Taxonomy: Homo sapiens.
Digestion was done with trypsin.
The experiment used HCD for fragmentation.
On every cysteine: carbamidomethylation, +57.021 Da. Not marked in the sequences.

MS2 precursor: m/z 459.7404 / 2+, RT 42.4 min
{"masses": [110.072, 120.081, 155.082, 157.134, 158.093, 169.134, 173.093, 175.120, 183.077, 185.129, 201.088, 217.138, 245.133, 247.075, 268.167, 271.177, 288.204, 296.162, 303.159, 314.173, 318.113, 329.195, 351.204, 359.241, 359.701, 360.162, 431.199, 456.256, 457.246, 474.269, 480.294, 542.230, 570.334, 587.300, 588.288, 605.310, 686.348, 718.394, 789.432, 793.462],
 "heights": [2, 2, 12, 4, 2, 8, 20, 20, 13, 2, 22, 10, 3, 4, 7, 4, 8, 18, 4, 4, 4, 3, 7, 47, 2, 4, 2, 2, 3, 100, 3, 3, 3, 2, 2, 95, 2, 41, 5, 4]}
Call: Q[+0.9840]ALMDAIR
ID confidence: confident
Could also be: none in contention
Mods: deamidation on Q1; Elemental formula: C38H67N11O13S; Monoisotopic mass: 917.4641 Da; Intensity explained: 90%; Taxon: Homo sapiens; Neutral mass: 917.466 Da; Residues the ladder does not order: none
Peak assignments: 175.12 = y1, 288.20 = y2, 359.24 = y3, 474.27 = y4, 605.31 = y5, 303.16 = y5(2+), 718.39 = y6, 359.70 = y6(2+), 789.43 = y7, 201.09 = b2, 314.17 = b3, 158.09 = y1-NH3, 271.18 = y2-NH3, 456.26 = y4-H2O, 457.25 = y4-NH3, 587.30 = y5-H2O, 588.29 = y5-NH3, 183.08 = b2-H2O, 296.16 = b3-H2O, 542.23 = b5-H2O, 173.09 = a2, 157.13 = int(AL-CO), 185.13 = int(AL), 217.14 = int(LM-CO), 245.13 = int(LM), 247.08 = int(MD), 318.11 = int(MDA), 360.16 = int(LMD), 431.20 = int(ALMD)